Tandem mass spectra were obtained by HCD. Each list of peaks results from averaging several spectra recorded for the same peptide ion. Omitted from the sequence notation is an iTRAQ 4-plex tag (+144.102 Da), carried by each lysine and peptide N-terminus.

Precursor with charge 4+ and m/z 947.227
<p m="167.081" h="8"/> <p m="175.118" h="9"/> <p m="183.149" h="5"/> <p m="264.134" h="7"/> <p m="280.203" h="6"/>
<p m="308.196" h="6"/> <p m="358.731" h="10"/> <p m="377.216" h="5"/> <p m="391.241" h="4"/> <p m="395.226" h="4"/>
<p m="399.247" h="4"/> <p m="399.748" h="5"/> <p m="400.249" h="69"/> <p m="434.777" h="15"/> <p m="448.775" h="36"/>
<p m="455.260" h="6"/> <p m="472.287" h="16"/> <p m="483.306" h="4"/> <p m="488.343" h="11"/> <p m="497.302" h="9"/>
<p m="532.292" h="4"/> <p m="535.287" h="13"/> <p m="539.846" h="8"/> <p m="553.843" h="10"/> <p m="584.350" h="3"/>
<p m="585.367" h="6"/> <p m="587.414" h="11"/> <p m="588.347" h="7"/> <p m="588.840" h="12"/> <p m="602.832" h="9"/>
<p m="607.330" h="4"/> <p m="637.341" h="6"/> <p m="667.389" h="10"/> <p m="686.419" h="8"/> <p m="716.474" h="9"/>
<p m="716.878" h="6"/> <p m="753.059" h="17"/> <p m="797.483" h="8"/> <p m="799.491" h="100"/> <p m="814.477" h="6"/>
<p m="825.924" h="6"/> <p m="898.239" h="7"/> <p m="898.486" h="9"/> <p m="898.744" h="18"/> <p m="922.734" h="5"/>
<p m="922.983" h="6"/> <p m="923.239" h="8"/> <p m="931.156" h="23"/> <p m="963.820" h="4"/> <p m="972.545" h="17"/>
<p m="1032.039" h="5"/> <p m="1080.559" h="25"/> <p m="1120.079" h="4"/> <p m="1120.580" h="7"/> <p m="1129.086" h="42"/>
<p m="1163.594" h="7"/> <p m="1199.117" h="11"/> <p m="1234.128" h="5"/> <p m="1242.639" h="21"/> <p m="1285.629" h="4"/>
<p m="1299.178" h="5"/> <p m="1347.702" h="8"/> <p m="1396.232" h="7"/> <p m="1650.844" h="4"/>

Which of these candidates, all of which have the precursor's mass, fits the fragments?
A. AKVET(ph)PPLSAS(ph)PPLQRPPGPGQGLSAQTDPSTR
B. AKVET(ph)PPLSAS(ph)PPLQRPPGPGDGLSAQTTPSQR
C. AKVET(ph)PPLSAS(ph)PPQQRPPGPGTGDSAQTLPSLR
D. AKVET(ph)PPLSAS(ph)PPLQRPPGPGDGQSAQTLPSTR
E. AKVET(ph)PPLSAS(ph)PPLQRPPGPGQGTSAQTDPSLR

Answer C: AKVET(ph)PPLSAS(ph)PPQQRPPGPGTGDSAQTLPSLR. Matched b and y ion counts: 11 for A, 11 for B, 17 for C, 11 for D and 12 for E.

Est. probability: 0.85
Lower-ranked matches: AKVET(ph)PPLS(ph)ASPPQQRPPGPGTGDSAQTLPSLR, 0.10
Identified fragments for the first candidate:
m/z 175.118: y1
m/z 472.287: y4
m/z 585.367: y5
m/z 686.419: y6
m/z 814.477: y7
m/z 972.545: y9
m/z 1650.844: y17
m/z 825.924: y17++
m/z 1032.039: y20++
m/z 1080.559: y21++
m/z 1129.086: y22++
m/z 753.059: y22+++
m/z 963.820: y28+++
m/z 488.343: b2
m/z 587.414: b3
m/z 358.731: b4++
m/z 602.832: b8++
m/z 455.260: y4-NH3
m/z 535.287: y10-H2O++
m/z 1285.629: y13-NH3
m/z 1120.079: y22-H2O++
m/z 1120.580: y22-NH3++
m/z 1163.594: y23-H3PO4++
m/z 1199.117: y24-H3PO4++
m/z 1299.178: y26-H3PO4++
m/z 1347.702: y27-H3PO4++
m/z 1396.232: y28-H3PO4++
m/z 799.491: b5-H3PO4
m/z 400.249: b5-H3PO4++
m/z 448.775: b6-H3PO4++
m/z 497.302: b7-H3PO4++
m/z 553.843: b8-H3PO4++
m/z 637.341: b9-H2O++
m/z 922.734: parent-H3PO4++++
m/z 308.196: int(PPL)
m/z 395.226: int(PPLS)
m/z 607.330: int(PPQQR)
m/z 922.983: parent-H3PO4++++ M+1
m/z 923.239: parent-H3PO4++++ M+2